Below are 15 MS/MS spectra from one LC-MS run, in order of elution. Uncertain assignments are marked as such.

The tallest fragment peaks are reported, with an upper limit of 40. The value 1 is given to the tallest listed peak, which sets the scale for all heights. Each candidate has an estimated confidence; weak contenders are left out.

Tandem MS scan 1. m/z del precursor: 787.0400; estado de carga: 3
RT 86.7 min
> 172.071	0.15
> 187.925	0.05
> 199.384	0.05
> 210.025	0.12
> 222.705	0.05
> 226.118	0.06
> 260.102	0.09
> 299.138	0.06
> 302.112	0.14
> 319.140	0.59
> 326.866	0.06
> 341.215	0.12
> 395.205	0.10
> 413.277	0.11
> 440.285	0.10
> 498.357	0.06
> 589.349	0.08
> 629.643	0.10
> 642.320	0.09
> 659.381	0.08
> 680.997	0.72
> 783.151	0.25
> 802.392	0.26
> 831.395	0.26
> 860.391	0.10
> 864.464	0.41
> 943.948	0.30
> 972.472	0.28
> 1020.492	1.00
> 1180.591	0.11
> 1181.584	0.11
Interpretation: NGFPGPQGPYYC[+57.0215]GVGANKVYGR as its M+1 isotope
ID confidence: 80%
Close rivals: NGFPGPQ[+0.9840]GPYYC[+57.0215]GVGANKVYGR (5%)
Organism: Caenorhabditis elegans
Peak annotations for the leading candidate: 395.205 y(3), 864.464 y(8), 1180.591 y(11), 802.392 y(14)++, 1020.492 y(19)++, 172.071 b(2), 319.140 b(3), 302.112 b(3)-NH3, 226.118 int PQ, 1181.584 y(11) isotope

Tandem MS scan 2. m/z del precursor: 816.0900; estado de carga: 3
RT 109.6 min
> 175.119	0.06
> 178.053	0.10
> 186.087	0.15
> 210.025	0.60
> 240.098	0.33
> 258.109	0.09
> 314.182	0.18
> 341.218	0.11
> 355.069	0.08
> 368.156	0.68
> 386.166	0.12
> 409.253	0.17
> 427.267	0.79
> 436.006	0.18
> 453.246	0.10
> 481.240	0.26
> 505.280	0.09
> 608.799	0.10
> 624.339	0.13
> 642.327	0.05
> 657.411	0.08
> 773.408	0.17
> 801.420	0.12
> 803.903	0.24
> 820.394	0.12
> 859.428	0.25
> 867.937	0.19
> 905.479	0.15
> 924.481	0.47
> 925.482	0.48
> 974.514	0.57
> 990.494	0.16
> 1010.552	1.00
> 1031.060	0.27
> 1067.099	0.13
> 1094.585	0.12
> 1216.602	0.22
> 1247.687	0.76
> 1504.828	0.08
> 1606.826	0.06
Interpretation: EQQIVIQSSGGLSKDQIENMIK as its M+1 isotope
ID confidence: 90%
Close rivals: none
PTMs: none
Monoisotopic mass: 2444.2581 Da
Explained intensity: 32%
Organism: Caenorhabditis elegans
Order not shown by the fragments: E1-Q2, I4-V5, S8-K14, D15-E18, N19-K22
Peak annotations: 505.280 y(4), 990.494 y(8), 1606.826 y(15), 803.903 y(15)++, 867.937 y(16)++, 924.481 y(17)++, 1094.585 y(20)++, 258.109 b(2), 386.166 b(3), 859.428 y(16)-NH3++, 240.098 b(2)-H2O, 368.156 b(3)-H2O, 481.240 b(4)-H2O, 341.218 int QIV

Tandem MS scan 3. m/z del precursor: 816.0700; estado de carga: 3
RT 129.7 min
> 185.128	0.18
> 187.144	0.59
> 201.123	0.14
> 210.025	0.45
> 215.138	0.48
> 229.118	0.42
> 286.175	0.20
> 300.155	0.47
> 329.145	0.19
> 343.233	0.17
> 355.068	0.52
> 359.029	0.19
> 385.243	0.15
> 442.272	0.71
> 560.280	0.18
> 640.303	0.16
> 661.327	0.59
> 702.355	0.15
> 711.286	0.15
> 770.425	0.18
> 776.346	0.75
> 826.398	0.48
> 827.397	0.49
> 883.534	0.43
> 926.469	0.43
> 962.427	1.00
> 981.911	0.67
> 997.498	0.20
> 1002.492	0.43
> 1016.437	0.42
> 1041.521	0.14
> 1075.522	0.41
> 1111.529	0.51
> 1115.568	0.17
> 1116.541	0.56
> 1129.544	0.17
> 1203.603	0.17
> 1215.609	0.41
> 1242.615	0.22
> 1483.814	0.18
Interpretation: DVNIDDRTVTLQIWDTAGQER as its M+1 isotope
ID confidence: 90%
Close rivals: none
PTMs: none
Monoisotopic mass: 2444.1932 Da
Explained intensity: 31%
Organism: Caenorhabditis elegans
Order not shown by the fragments: D1-N3, D5-T10, A17-R21
Peak annotations: 560.280 y(5), 661.327 y(6), 776.346 y(7), 962.427 y(8), 1075.522 y(9), 1002.492 y(17)++, 329.145 b(3), 1129.544 b(10), 1242.615 b(11), 1111.529 b(10)-H2O

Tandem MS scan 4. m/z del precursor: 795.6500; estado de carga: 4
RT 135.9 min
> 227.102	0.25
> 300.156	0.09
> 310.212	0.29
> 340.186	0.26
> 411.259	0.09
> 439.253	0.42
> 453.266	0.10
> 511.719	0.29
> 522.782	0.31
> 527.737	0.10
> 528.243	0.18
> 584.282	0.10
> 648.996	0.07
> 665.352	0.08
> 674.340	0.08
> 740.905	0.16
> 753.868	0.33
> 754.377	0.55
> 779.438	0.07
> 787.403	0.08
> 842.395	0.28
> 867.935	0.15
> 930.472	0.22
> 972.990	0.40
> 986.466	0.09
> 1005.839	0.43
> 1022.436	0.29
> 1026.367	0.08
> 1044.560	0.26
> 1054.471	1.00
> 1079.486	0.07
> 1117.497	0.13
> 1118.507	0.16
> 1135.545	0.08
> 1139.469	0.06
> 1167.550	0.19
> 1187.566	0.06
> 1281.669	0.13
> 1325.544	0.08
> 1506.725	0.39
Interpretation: YASIC[+57.0215]QQNGLVPIVEPEILPDGEHC[+57.0215]LAR as its M+1 isotope
ID confidence: 90%
Close rivals: none
PTMs: carbamidomethylation on C5 and carbamidomethylation on C25
Monoisotopic mass: 3177.5587 Da
Explained intensity: 66%
Organism: Caenorhabditis elegans
Order not shown by the fragments: A2-G9, L10-V11, P12-I13, V14-E15, P16-I18, P20-D21, G22-R28
Peak annotations: 842.395 y(7), 1054.471 y(9), 527.737 y(9)++, 1167.550 y(10), 584.282 y(10)++, 1506.725 y(13), 753.868 y(13)++, 867.935 y(15)++, 972.990 y(17)++, 648.996 y(17)+++, 1005.839 y(27)+++, 1022.436 b(9), 1117.497 b(10)-H2O, 1118.507 b(10)-NH3, 227.102 int EP, 310.212 int LVP, 340.186 int PEI, 439.253 int PIVE, 453.266 int PEIL, 665.352 int PIVEPE, 528.243 y(9)++ isotope

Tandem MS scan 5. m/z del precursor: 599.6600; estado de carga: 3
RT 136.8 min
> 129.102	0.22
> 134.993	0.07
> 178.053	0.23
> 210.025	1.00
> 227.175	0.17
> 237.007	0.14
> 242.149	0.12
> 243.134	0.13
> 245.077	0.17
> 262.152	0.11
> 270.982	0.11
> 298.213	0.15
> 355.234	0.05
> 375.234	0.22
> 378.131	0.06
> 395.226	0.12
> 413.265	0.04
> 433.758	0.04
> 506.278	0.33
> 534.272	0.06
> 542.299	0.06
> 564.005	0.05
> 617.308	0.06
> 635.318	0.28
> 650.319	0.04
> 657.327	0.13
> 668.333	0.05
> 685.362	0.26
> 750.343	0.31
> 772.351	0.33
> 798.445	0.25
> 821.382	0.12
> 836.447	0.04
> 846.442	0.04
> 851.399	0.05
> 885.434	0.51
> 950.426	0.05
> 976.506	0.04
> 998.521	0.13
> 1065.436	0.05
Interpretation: NKQLSNLLLDDFFTK as its M+1 isotope
ID confidence: 99%
Close rivals: none
PTMs: none
Monoisotopic mass: 1794.9516 Da
Explained intensity: 33%
Organism: Caenorhabditis elegans
Order not shown by the fragments: N1-N6, F13-K15
Peak annotations: 395.226 y(3), 542.299 y(4), 657.327 y(5), 772.351 y(6), 885.434 y(7), 998.521 y(8), 685.362 b(6), 798.445 b(7), 129.102 y(1)-H2O, 668.333 b(6)-NH3, 378.131 int DDF

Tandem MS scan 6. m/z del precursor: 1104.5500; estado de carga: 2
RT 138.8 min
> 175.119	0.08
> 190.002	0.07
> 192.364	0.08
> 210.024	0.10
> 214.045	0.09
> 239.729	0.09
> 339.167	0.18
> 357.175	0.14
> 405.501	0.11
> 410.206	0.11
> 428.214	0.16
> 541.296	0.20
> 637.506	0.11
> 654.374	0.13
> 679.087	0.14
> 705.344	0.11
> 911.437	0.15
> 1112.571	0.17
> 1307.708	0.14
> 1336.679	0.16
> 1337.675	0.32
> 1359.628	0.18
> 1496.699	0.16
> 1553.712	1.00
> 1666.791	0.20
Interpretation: EQVALIGC[+57.0215]GPASISC[+57.0215]ASFLAR as its M+1 isotope
ID confidence: 90%
Close rivals: none
PTMs: carbamidomethylation on C8 and carbamidomethylation on C15
Monoisotopic mass: 2206.0875 Da
Explained intensity: 68%
Organism: Caenorhabditis elegans
Order not shown by the fragments: E1-V3, G9-I13, S14-A20
Peak annotations: 175.119 y(1), 911.437 y(8), 1336.679 y(13), 1496.699 y(14), 1553.712 y(15), 1666.791 y(16), 357.175 b(3), 428.214 b(4), 541.296 b(5), 654.374 b(6), 339.167 b(3)-H2O, 410.206 b(4)-H2O, 1337.675 y(13) isotope

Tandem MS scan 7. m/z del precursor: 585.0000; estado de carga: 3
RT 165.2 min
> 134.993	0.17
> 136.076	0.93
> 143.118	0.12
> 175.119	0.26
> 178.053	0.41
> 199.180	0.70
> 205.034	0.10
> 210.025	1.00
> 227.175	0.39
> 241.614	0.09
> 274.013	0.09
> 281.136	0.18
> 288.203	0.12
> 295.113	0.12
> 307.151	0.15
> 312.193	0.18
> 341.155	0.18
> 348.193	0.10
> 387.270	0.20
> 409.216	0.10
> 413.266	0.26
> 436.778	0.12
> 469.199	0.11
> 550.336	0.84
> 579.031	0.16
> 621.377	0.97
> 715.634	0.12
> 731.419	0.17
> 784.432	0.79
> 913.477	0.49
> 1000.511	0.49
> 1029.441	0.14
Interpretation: IITPTLLSEYAYVLR as its M+1 isotope
ID confidence: 99%
Close rivals: none
PTMs: none
Monoisotopic mass: 1750.9869 Da
Explained intensity: 62%
Organism: Caenorhabditis elegans
Order not shown by the fragments: T3-L7
Peak annotations: 175.119 y(1), 288.203 y(2), 387.270 y(3), 550.336 y(4), 621.377 y(5), 784.432 y(6), 913.477 y(7), 1000.511 y(8), 227.175 b(2), 199.180 a(2), 312.193 int ITP, 136.076 immonium Y

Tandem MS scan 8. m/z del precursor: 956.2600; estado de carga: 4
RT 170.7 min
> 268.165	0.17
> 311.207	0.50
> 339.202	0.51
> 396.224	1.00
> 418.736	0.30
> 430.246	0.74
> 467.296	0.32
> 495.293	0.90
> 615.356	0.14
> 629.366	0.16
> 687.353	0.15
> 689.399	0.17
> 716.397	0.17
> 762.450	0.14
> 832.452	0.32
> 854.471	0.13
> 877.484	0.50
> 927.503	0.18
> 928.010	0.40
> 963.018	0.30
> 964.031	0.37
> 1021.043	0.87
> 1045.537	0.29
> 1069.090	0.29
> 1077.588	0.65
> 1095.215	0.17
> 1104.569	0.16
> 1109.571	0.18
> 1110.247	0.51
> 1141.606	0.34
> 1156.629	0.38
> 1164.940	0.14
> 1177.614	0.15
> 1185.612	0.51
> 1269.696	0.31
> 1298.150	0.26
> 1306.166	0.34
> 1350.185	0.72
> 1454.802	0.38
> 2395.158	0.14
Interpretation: GVPAAVPGITFLSGGQSELDATAN[+0.9840]LNAINSVQLGKPWK
ID confidence: 80%
Close rivals: none
Peak annotations: 430.246 y(3), 615.356 y(5), 1156.629 y(10), 1454.802 y(13), 877.484 y(16)++, 928.010 y(17)++, 1021.043 y(19)++, 1077.588 y(20)++, 1185.612 y(22)++, 1350.185 y(26)++, 396.224 b(5), 495.293 b(6), 762.450 b(9), 1298.150 y(25)-NH3++, 467.296 a(6), 268.165 int VPA, 339.202 int VPAA, 629.366 int PGITFL

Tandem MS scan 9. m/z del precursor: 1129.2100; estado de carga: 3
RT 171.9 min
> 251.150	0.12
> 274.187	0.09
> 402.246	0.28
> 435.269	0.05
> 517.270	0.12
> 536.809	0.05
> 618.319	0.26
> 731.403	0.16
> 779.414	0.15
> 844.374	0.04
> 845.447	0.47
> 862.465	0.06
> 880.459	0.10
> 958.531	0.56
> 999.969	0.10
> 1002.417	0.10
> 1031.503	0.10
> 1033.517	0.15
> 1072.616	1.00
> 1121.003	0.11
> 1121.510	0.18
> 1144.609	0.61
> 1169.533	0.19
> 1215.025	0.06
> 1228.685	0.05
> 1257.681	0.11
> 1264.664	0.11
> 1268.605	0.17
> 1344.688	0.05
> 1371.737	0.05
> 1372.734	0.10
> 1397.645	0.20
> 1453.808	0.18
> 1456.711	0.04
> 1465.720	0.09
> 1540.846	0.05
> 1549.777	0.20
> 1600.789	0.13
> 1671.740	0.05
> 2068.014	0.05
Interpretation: HLALTGWTC[+57.0215]EVEGC[+57.0215]GLNDNLWLNLTDGAVR as its M+1 isotope
ID confidence: 98%
Close rivals: none
PTMs: carbamidomethylation on C9 and carbamidomethylation on C14
Monoisotopic mass: 3383.6027 Da
Explained intensity: 64%
Organism: Caenorhabditis elegans
Order not shown by the fragments: H1-L2, A3-L4, T5-W7, C9-E10, G13-G15, N17-D18, G27-A28, V29-R30
Peak annotations: 274.187 y(2), 402.246 y(4), 517.270 y(5), 618.319 y(6), 731.403 y(7), 845.447 y(8), 958.531 y(9), 1144.609 y(10), 1257.681 y(11), 1371.737 y(12), 1600.789 y(14), 251.150 b(2), 435.269 b(4), 779.414 b(7), 880.459 b(8), 1169.533 b(10), 1268.605 b(11), 1397.645 b(12), 1671.740 b(15), 1121.003 b(20)++, 862.465 b(8)-H2O, 1121.510 b(20)++ isotope, 1372.734 y(12) isotope

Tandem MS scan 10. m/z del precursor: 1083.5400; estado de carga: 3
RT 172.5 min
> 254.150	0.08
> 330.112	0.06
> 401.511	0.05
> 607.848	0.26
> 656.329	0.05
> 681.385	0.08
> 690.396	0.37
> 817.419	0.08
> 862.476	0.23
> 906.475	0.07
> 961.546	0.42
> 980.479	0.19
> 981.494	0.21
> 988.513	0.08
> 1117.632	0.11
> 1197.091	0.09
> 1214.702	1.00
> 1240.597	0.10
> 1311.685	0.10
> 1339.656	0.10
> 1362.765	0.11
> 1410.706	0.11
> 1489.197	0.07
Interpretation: IRGFVEDYPYVAMDTEFPGVVATPLGTFR as its M+1 isotope
ID confidence: 90%
Close rivals: none
PTMs: none
Monoisotopic mass: 3246.6060 Da
Explained intensity: 78%
Organism: Caenorhabditis elegans
Order not shown by the fragments: I1-D7, P9-Y10, M13-E16, G19-V20, A22-T23, P24-R29
Peak annotations: 690.396 y(6), 862.476 y(8), 961.546 y(9), 1117.632 y(11), 1214.702 y(12), 607.848 y(12)++, 681.385 y(13)++, 817.419 b(7), 980.479 b(8), 1240.597 b(10), 1339.656 b(11), 1410.706 b(12), 254.150 int PGV

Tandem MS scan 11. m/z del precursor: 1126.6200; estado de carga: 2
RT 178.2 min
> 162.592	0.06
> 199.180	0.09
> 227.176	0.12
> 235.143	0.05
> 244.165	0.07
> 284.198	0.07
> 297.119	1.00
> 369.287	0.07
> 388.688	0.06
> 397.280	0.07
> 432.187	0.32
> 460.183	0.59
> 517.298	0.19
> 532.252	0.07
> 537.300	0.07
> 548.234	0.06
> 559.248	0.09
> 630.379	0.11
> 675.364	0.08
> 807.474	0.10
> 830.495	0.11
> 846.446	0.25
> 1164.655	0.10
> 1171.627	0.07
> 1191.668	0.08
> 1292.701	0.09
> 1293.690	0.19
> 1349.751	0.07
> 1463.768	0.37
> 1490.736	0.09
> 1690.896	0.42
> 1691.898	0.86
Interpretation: IIAVYDLGGGTFDVSILEIQK as its M+1 isotope
ID confidence: 99%
Close rivals: none
PTMs: none
Monoisotopic mass: 2250.2148 Da
Explained intensity: 45%
Organism: Caenorhabditis elegans
Order not shown by the fragments: A3-V4, F12-V14, S15-I16, E18-K21
Peak annotations: 517.298 y(4), 630.379 y(5), 830.495 y(7), 1191.668 y(10), 1292.701 y(11), 1349.751 y(12), 1463.768 y(14), 1691.898 y(16), 846.446 y(16)++, 227.176 b(2), 397.280 b(4), 675.364 b(6), 1490.736 b(15)-H2O, 199.180 a(2), 369.287 a(4), 284.198 int IAV

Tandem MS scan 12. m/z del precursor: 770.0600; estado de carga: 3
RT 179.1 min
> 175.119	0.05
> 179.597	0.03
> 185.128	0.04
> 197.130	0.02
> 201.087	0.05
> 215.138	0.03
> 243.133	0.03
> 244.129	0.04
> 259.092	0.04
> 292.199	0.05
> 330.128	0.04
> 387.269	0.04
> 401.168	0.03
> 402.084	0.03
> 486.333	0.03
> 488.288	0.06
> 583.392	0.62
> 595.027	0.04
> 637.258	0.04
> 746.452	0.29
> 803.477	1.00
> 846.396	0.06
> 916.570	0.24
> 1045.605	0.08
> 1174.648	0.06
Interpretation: AATTM[+15.9949]EGAIEAAEELGYPVLVR as its M+1 isotope
ID confidence: 90%
Close rivals: none
PTMs: oxidation on M5
Monoisotopic mass: 2306.1464 Da
Explained intensity: 92%
Organism: Caenorhabditis elegans
Order not shown by the fragments: A1-T3, T4-A12, L20-V21
Peak annotations: 175.119 y(1), 387.269 y(3), 486.333 y(4), 583.392 y(5), 292.199 y(5)++, 746.452 y(6), 803.477 y(7), 916.570 y(8), 1045.605 y(9), 1174.648 y(10), 244.129 b(3), 185.128 int AI, 197.130 int PV, 201.087 int EA, 215.138 int IE-CO, 243.133 int IE, 259.092 int EE, 330.128 int AEE, 401.168 int EAAE

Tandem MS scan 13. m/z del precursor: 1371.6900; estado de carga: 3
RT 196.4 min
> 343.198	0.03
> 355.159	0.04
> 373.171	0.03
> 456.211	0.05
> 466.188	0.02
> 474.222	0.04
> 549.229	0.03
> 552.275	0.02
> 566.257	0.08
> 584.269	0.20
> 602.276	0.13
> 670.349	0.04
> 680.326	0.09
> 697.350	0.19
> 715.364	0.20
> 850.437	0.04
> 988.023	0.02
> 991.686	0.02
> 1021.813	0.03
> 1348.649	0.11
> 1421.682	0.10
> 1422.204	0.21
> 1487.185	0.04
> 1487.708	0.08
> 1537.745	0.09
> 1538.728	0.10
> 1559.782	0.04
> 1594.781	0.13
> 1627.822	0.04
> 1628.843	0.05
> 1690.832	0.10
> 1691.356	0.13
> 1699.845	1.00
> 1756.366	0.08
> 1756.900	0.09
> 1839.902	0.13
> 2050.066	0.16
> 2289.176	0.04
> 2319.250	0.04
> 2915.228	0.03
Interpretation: DGSITQIPILTMPN[+0.9840]DDITHPIPDLTGYITEGQIYVDR
ID confidence: 75%
Close rivals: none
Peak annotations: 552.275 y(4), 850.437 y(7), 1627.822 y(14), 1839.902 y(16), 2050.066 y(18), 1422.204 y(25)++, 1487.708 y(26)++, 1594.781 y(28)++, 1699.845 y(30)++, 1756.366 y(31)++, 373.171 b(4), 474.222 b(5), 602.276 b(6), 715.364 b(7), 1690.832 y(30)-H2O++, 1691.356 y(30)-NH3++, 355.159 b(4)-H2O, 456.211 b(5)-H2O, 584.269 b(6)-H2O, 697.350 b(7)-H2O, 343.198 int ITQ

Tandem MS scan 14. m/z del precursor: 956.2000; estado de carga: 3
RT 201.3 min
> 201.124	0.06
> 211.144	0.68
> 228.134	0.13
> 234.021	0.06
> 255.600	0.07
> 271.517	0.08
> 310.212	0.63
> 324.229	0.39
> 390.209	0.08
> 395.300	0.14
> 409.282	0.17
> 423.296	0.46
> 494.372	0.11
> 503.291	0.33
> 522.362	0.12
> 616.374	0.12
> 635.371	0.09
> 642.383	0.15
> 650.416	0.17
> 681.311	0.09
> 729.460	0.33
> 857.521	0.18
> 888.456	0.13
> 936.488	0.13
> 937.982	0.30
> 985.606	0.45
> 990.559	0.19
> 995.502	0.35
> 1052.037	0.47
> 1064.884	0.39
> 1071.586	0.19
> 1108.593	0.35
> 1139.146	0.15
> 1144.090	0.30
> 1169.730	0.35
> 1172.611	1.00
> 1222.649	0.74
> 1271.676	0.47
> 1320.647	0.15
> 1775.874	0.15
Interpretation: LPIVVGALLDVDC[+57.0215]SEDAIKQLIINTR as its M+1 isotope
ID confidence: 99%
Close rivals: none
PTMs: carbamidomethylation on C13
Monoisotopic mass: 2864.5681 Da
Explained intensity: 77%
Organism: Caenorhabditis elegans
Order not shown by the fragments: L1-P2, D12-D16, A17-I18, N24-R26
Peak annotations: 390.209 y(3), 503.291 y(4), 616.374 y(5), 729.460 y(6), 857.521 y(7), 985.606 y(8), 1169.730 y(10), 1775.874 y(15), 888.456 y(15)++, 937.982 y(16)++, 995.502 y(17)++, 1052.037 y(18)++, 1108.593 y(19)++, 1144.090 y(20)++, 1172.611 y(21)++, 1271.676 y(23)++, 211.144 b(2), 324.229 b(3), 423.296 b(4), 522.362 b(5), 650.416 b(7), 395.300 a(4), 494.372 a(5), 228.134 int IN, 310.212 int PIV, 409.282 int PIVV

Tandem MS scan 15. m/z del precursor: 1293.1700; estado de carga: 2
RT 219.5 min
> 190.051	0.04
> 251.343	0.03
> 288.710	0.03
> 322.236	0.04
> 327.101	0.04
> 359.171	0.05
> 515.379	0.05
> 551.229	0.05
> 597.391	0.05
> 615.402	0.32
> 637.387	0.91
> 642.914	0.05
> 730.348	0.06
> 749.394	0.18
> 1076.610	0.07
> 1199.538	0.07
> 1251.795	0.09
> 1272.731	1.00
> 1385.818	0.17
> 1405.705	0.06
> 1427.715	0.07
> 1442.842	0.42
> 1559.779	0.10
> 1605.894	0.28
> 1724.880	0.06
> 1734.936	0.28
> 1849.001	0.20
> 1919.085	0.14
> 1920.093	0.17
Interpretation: WTC[+57.0215]FAALEYGLPVTLIGEAVFAR as its M+1 isotope
ID confidence: 90%
Close rivals: none
PTMs: carbamidomethylation on C3
Monoisotopic mass: 2583.3196 Da
Explained intensity: 55%
Organism: Caenorhabditis elegans
Order not shown by the fragments: W1-A5, A6-L7, P12-V13, T14-I16, G17-R23
Peak annotations: 749.394 y(7), 1076.610 y(10), 1272.731 y(12), 1385.818 y(13), 1442.842 y(14), 1605.894 y(15), 1734.936 y(16), 1919.085 y(18), 1199.538 b(10), 1920.093 y(18) isotope

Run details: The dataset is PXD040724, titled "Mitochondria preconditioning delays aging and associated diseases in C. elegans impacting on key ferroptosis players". The sample was taken from Caenorhabditis elegans. Sample details: material: whole worms; extract: tryptic digest of worm lysate. The digest was prepared with trypsin. Instrument for these spectra: Q Exactive.